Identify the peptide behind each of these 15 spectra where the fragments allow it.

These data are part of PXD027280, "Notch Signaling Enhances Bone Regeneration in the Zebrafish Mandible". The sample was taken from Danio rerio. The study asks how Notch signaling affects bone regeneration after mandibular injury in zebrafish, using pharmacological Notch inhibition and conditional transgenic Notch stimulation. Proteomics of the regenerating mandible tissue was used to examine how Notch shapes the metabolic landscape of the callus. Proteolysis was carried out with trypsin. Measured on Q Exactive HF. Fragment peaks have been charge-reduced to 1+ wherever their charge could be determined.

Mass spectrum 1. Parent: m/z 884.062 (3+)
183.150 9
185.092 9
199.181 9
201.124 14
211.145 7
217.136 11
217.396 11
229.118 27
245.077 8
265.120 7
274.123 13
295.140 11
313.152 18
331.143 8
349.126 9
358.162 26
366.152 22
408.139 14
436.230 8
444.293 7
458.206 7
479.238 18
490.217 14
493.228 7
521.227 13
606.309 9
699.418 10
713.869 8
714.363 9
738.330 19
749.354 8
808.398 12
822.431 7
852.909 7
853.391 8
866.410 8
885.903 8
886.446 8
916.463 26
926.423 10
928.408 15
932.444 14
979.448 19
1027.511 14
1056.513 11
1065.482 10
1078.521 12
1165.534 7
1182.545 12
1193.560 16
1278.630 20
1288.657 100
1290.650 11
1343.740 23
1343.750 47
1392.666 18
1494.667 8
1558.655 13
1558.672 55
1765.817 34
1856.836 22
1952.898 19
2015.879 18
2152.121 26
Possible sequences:
* LDEYLC[Carbamidomethyl]SPLPDEIDHNSM[Oxidation]EEVK as its M+1 isotope | probable
PTMs: carbamidomethylation on C6 and oxidation on M18
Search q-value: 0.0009
Fragment assignments: a2 at 201.124, b2 at 229.118, b3 at 358.162, a4 at 493.228, b4 at 521.227, y6 at 738.330, y16++ at 928.408, y13-CH4SO at 1494.667, y13 at 1558.672, y17 at 2015.879

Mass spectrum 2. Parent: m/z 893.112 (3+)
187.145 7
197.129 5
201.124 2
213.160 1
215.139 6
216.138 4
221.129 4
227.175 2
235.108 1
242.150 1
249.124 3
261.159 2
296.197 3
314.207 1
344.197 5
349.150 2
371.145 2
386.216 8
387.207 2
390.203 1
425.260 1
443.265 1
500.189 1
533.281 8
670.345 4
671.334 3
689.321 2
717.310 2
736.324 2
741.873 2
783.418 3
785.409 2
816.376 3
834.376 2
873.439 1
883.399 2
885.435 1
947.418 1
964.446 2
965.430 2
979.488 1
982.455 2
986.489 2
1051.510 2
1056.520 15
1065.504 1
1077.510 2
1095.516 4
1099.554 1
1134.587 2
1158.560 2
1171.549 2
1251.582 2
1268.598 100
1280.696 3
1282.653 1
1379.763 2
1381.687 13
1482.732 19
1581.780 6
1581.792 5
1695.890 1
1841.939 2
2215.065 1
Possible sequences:
* ITFTNEEFLVTLPDGSEIHFPNR as its M+1 isotope | outside chance
* ITFTN[Deamidated]EEFLVTLPDGSEIHFPNR | outside chance
Fragment assignments, assuming the first: a2 at 187.145, b2-H2O at 197.129, int(VT) at 201.124, int(LV) at 213.160, b2 at 215.139, int(TF-CO) at 221.129, int(TF) at 249.124, int(FL) at 261.159, int(LVT-H2O) at 296.197, int(LVT) at 314.207, b3-H2O at 344.197, y3 at 386.216, int(EFL) at 390.203, y4 at 533.281, y5 at 670.345, b6-NH3 at 689.321, y13++ at 741.873, y6 at 783.418, b8-H2O at 964.446, b8-NH3 at 965.430, b8 at 982.455, y9 at 1056.520, b9-H2O at 1077.510, b9 at 1095.516, y10 at 1171.549, y11-NH3 at 1251.582, y11 at 1268.598, y12 at 1381.687, y13 at 1482.732, y14 at 1581.792, y16 at 1841.939

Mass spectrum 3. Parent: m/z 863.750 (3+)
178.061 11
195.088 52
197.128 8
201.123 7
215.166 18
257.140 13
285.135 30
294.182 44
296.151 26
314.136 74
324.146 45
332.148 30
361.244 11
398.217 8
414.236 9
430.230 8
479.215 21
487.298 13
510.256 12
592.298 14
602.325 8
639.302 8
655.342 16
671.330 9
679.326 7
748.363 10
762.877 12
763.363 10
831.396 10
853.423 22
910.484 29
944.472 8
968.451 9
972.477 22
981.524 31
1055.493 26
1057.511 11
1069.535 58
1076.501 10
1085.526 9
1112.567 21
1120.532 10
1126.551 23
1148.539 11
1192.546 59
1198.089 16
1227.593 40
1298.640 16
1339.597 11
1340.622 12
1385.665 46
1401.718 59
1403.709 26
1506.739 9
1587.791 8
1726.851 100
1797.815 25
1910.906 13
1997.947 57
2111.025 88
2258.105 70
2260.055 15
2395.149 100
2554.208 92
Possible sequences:
* GHHFLSITGDK[Carbamidomethyl]FHSDTIESEFK | probable
PTMs: carbamidomethylation on K11
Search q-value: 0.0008
Fragment assignments: b2 at 195.088, int(LS) at 201.123, int(HF-CO) at 257.140, int(HF) at 285.135, y2 at 294.182, b3-H2O at 314.136, b3 at 332.148, int(HFL) at 398.217, b4 at 479.215, y4 at 510.256, b5 at 592.298, y5 at 639.302, b6 at 679.326, y12++ at 762.877, y7 at 853.423, y8 at 968.451, y9 at 1055.493, y19-H2O++ at 1120.532, b20++ at 1148.539, y10 at 1192.546, y20++ at 1198.089, y11 at 1339.597, y12-H2O at 1506.739, y15 at 1797.815, y16 at 1910.906, y17 at 1997.947, y18 at 2111.025, y19 at 2258.105, y20 at 2395.149

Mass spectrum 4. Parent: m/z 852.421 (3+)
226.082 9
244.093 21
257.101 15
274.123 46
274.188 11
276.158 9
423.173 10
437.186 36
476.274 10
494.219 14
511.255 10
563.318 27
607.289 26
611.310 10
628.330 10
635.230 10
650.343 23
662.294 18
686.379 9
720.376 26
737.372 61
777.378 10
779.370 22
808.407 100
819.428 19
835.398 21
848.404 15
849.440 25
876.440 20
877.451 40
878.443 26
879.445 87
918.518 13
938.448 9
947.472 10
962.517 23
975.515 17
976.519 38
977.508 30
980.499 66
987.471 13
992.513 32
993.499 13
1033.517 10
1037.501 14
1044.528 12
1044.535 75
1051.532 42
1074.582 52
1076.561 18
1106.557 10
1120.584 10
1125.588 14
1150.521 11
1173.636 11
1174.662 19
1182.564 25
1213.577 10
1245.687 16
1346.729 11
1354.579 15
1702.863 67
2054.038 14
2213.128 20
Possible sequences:
* FN[Deamidated]NEHIPDSPFIVPVATLSDDAR | outside chance
* FNN[Deamidated]EHIPDSPFIVPVATLSDDAR | outside chance
* FNNEHIPDSPFIVPVATLSDDAR as its M+1 isotope | outside chance
Fragment assignments, assuming the first: y7 at 777.378, y8 at 848.404, y9 at 947.472, y10 at 1044.535, y11-H2O at 1125.588, b22-NH3++ at 1182.564, y16 at 1702.863

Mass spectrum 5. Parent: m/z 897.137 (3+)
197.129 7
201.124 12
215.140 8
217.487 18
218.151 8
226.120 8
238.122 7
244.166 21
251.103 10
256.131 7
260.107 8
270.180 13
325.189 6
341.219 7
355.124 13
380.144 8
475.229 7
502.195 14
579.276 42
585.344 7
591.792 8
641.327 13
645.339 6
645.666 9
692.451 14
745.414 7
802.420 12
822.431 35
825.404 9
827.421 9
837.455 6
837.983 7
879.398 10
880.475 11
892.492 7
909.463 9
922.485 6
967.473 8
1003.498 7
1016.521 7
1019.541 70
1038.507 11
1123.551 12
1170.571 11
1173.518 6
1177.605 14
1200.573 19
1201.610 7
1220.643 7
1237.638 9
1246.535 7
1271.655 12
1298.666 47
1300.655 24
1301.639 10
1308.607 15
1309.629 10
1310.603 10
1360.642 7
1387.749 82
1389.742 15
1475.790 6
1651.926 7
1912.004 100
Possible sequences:
* VRC[Carbamidomethyl]SGPGLNTTGVPASLPVEFTIDAK as its M+3 isotope | probable
PTMs: carbamidomethylation on C3
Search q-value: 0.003
Fragment assignments: y2-NH3 at 201.124, y2 at 218.151, int(PAS) at 256.131, int(GPGL) at 325.189, b12-H2O++ at 591.792, b13-H2O++ at 641.327, b8 at 827.421, y8 at 922.485, y9 at 1019.541, b23++ at 1177.605, b12 at 1200.573, y13 at 1387.749

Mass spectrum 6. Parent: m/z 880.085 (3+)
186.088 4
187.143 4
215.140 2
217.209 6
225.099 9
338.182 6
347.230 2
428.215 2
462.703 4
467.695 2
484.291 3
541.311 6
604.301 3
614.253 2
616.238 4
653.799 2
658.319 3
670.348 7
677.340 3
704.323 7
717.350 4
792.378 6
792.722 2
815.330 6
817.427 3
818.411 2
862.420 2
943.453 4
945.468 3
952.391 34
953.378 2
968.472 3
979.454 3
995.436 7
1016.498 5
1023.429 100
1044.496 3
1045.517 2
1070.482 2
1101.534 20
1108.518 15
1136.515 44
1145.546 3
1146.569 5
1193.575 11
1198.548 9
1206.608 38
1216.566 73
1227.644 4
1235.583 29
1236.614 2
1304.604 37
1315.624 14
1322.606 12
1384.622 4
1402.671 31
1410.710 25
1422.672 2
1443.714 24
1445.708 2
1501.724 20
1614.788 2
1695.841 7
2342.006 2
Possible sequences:
* FDSHEGAAHAIVSVN[Deamidated]GTC[Carbamidomethyl]IEGHTVK as its M+1 isotope | probable
PTMs: deamidation on N15 and carbamidomethylation on C18
Fragment assignments: int(SH) at 225.099, int(HTV) at 338.182, y3 at 347.230, b9-H2O++ at 467.695, y4 at 484.291, y5 at 541.311, b5 at 616.238, y12++ at 658.319, y6 at 670.348, b8 at 815.330, y8 at 943.453, b9 at 952.391, a10 at 995.436, b10 at 1023.429, y9 at 1044.496, y10 at 1101.534, a11 at 1108.518, b11 at 1136.515, y11-H2O at 1198.548, y11 at 1216.566, b12 at 1235.583, b13-H2O at 1304.604, y12 at 1315.624, b13 at 1322.606, y13 at 1402.671, y14 at 1501.724, y15 at 1614.788

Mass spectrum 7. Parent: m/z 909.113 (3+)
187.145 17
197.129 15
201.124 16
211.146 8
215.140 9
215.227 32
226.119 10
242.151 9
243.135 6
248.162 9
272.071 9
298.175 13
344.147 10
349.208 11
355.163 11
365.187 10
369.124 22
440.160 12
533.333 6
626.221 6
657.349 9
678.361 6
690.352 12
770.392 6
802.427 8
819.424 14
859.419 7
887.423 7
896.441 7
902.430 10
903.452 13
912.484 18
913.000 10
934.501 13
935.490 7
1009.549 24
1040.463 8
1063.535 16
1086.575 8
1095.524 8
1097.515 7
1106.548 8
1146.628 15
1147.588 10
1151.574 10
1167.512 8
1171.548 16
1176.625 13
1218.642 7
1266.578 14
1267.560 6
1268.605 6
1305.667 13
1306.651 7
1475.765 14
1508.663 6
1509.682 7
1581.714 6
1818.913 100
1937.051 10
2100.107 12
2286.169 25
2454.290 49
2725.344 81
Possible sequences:
* C[Pyro-carbamidomethyl]QPAGEYLHQVIEAHTDFILATTK | favoured
Fragment assignments: int(PAG) at 226.119, y2 at 248.162, b2 at 272.071, y3 at 349.208, int(PAGE) at 355.163, b3 at 369.124, b4 at 440.160, y5 at 533.333, b6 at 626.221, p-NH3+++ at 903.452, y16++ at 912.484, y9 at 1009.549, b18++ at 1040.463, y19-NH3++ at 1106.548, y10 at 1146.628, y22-H2O++ at 1218.642, b11 at 1266.578, b13 at 1508.663, y17 at 1937.051, y18 at 2100.107, y20 at 2286.169, y22 at 2454.290, p at 2725.344

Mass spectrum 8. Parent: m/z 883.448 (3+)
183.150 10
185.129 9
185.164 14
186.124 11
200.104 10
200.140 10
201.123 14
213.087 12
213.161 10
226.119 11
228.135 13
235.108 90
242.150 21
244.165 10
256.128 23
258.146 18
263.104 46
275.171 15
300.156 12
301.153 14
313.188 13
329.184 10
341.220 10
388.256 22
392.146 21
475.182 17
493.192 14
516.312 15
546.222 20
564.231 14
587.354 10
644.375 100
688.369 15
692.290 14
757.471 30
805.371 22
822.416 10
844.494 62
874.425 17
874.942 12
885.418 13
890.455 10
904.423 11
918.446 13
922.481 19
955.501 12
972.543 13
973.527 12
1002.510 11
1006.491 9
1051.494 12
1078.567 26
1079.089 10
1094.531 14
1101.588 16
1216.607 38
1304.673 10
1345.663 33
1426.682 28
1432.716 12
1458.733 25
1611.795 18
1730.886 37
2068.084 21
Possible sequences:
* DFETAQLLSK[Carbamidomethyl]IEDEQSLGAQLQK | favoured
Fragment assignments: int(AQ) at 200.104, int(LS) at 201.123, a2 at 235.108, int(QL) at 242.150, y2-NH3 at 258.146, b2 at 263.104, y2 at 275.171, int(AQL) at 313.188, int(QSL) at 329.184, y3 at 388.256, b3 at 392.146, b4-H2O at 475.182, b4 at 493.192, y4 at 516.312, b5-H2O at 546.222, b5 at 564.231, y5 at 587.354, y6 at 644.375, b6 at 692.290, y7 at 757.471, b7 at 805.371, y8 at 844.494, a8 at 890.455, b8 at 918.446, y16++ at 922.481, y9 at 972.543, y19++ at 1078.567, y10 at 1101.588, y11 at 1216.607, y12 at 1345.663, b12 at 1432.716, y13 at 1458.733, y15 at 1730.886, y18-NH3 at 2068.084

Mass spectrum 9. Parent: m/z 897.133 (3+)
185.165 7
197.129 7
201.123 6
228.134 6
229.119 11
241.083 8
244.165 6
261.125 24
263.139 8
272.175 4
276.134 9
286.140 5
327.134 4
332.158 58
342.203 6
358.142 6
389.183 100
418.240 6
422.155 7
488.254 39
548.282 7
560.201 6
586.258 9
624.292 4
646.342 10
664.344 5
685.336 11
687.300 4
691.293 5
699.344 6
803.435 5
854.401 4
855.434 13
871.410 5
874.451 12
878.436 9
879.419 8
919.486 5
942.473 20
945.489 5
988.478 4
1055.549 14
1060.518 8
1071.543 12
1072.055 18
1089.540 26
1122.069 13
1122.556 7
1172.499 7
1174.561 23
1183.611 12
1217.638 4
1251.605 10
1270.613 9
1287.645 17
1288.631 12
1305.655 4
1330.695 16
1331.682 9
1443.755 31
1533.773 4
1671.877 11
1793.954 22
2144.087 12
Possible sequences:
* FGQITPMEIDILFQLSGLHSQTGR as its M+1 isotope | probable
PTMs: none
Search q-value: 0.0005
Fragment assignments: int(IDI) at 342.203, int(PME) at 358.142, y5 at 548.282, y6 at 685.336, y8 at 855.434, y9 at 942.473, y10 at 1055.549, y19++ at 1071.543, y20++ at 1122.069, y11 at 1183.611, y12 at 1330.695, y13 at 1443.755, y15 at 1671.877

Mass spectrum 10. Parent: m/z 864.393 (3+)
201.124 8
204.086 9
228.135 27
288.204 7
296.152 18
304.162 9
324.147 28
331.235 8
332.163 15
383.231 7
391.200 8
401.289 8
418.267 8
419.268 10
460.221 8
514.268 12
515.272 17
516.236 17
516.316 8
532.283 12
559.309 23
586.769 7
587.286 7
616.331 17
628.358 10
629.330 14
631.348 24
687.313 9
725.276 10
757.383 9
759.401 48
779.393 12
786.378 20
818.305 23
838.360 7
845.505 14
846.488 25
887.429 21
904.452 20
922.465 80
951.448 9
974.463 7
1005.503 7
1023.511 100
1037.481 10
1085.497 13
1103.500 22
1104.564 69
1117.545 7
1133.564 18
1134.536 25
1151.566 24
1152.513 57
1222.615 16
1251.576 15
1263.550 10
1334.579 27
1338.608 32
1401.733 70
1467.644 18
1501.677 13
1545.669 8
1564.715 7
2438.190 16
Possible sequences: no reliable match

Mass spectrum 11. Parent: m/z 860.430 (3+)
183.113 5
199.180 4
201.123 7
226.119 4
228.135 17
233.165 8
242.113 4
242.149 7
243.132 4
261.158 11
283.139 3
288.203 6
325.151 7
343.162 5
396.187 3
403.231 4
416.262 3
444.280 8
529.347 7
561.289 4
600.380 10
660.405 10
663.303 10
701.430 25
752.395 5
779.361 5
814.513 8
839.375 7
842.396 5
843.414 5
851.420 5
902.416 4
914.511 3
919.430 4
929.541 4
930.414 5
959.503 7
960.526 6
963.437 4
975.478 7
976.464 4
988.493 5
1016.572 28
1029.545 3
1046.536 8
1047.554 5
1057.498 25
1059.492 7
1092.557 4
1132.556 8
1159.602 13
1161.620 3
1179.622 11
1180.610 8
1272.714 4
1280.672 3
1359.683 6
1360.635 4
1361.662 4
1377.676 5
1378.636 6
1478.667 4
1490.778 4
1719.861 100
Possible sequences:
* AGPP[Oxidation]GPP[Oxidation]GPP[Oxidation]GQP[Oxidation]GATYSDITALIQR | uncertain
Fragment assignments: b3 at 226.119, int(P[Oxidation]GA) at 242.113, int(GPP[Oxidation]G) at 325.151, int(P[Oxidation]GAT) at 343.162, b5 at 396.187, y3 at 416.262, y4 at 529.347, y5 at 600.380, b8 at 663.303, y6 at 701.430, y14-H2O++ at 752.395, y7 at 814.513, y8 at 929.541, y9 at 1016.572, y21++ at 1092.557, y10-H2O at 1161.620, y10 at 1179.622, y11 at 1280.672

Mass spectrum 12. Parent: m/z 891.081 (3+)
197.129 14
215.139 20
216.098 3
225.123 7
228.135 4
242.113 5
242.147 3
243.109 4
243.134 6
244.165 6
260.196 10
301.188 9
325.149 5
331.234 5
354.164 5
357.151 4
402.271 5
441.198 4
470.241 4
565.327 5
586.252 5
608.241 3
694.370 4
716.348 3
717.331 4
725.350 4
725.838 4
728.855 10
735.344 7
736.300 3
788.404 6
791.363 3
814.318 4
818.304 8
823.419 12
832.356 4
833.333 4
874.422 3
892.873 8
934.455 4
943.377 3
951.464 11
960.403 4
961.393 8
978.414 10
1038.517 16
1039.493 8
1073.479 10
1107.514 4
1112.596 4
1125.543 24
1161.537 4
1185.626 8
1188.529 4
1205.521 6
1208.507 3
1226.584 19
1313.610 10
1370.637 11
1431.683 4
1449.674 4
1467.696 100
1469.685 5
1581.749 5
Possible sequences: no peptide assigned

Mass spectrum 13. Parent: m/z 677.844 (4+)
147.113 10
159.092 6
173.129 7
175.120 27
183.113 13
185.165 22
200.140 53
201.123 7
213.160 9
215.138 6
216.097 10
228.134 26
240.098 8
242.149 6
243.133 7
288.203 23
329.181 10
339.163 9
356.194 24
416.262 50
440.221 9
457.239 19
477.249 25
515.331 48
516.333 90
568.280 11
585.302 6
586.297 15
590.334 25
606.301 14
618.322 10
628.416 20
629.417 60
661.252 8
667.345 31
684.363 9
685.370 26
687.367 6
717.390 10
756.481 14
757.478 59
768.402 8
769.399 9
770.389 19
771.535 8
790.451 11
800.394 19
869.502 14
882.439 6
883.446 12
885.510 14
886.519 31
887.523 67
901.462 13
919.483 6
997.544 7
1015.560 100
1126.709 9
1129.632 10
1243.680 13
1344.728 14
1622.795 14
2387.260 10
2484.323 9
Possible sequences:
* VLSFTHPVSFHSAETFESLLGC[Carbamidomethyl]LK as its M+2 isotope | probable
PTMs: carbamidomethylation on C22
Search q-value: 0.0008
Fragment assignments: y1 at 147.113, a2 at 185.165, b2 at 213.160, y4 at 477.249, y5 at 590.334, b6 at 685.370, b14++ at 770.389, y7 at 790.451, b15-H2O at 1622.795

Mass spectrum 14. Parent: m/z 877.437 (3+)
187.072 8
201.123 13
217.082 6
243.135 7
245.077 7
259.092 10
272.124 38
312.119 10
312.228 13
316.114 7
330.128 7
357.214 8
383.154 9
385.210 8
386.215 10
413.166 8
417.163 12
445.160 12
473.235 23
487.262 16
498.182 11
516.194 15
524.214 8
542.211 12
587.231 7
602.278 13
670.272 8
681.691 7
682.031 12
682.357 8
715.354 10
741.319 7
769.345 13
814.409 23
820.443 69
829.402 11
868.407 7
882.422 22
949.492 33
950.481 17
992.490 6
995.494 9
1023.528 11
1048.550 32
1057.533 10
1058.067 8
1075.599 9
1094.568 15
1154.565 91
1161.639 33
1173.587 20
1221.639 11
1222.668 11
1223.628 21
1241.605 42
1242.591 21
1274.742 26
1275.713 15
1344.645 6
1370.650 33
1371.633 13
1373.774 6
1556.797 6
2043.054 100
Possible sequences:
* ADEEAAPGEEEQVLLVEPHVTPNR as its M+1 isotope | secure
PTMs: none
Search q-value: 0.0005
Fragment assignments: b2 at 187.072, int(EAA) at 272.124, int(EEA-H2O) at 312.119, b3 at 316.114, int(EEA) at 330.128, y3 at 386.215, int(PGEE) at 413.166, a4 at 417.163, b4 at 445.160, y4 at 487.262, b5-H2O at 498.182, b5 at 516.194, int(PGEEE) at 542.211, b6 at 587.231, int(PGEEEQ) at 670.272, y7 at 820.443, y8 at 949.492, y9 at 1048.550, y10 at 1161.639, y18 at 2043.054

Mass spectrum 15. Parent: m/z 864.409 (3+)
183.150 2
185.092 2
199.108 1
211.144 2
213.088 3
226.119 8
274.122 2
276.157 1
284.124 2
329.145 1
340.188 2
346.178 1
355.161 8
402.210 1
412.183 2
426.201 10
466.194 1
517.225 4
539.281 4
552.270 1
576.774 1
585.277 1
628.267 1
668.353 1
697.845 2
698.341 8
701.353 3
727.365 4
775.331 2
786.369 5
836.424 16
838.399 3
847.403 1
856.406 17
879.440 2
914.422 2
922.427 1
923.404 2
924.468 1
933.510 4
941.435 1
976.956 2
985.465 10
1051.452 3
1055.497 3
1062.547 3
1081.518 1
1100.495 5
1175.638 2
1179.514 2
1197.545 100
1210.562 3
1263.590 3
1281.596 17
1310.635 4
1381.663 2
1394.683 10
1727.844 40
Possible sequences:
* GTKDDPIEPQQ[Deamidated]AIPDAQSFEFEK | probable
* GTKDDPIEPQ[Deamidated]QAIPDAQSFEFEK | outside chance
PTMs: deamidation on Q11
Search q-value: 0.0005
Fragment assignments, assuming the first: int(PI-CO) at 183.150, int(DP-CO) at 185.092, int(PI) at 211.144, int(DP) at 213.088, int(PQ) at 226.119, y2 at 276.157, int(PDA) at 284.124, int(QQ[Deamidated]A) at 329.145, int(PIE) at 340.188, int(EPQ) at 355.161, int(PDAQ) at 412.183, int(PQQ[Deamidated]A) at 426.201, b5 at 517.225, int(PQQ[Deamidated]AI) at 539.281, y4 at 552.270, b13++ at 697.845, b7 at 727.365, y6 at 786.369, b8-H2O at 838.399, b8 at 856.406, y7 at 914.422, y8 at 985.465, b10 at 1081.518, y9 at 1100.495, y10 at 1197.545, b11 at 1210.562, b12-H2O at 1263.590, b12 at 1281.596, y11 at 1310.635, y12 at 1381.663, b13 at 1394.683